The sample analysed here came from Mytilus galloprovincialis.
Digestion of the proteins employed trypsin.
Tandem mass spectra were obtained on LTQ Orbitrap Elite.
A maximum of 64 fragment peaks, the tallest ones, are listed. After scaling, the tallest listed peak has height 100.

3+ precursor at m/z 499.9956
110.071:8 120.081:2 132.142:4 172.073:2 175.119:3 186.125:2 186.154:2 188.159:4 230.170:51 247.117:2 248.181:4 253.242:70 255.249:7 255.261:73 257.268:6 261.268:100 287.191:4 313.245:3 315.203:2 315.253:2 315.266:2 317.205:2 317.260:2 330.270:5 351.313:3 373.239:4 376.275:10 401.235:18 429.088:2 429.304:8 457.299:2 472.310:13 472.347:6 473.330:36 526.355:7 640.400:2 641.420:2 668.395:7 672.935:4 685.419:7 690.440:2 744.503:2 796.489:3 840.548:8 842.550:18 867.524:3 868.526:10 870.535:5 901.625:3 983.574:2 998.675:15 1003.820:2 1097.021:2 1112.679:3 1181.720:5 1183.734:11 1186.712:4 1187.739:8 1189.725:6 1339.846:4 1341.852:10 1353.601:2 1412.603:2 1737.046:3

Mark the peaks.
230.170 [intact tag]; 287.191 [b1]; 373.239 [a2]; 376.275 [y1]; 401.235 [b2]; 472.310 [a3]; 473.330 [y2]; 640.400 [a5]; 668.395 [b5]; 901.625 [y4]; 998.675 [y5]

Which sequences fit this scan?
1) [TMT6plex]-GNVPAK[TMT6plex]PK[TMT6plex], firm, 99%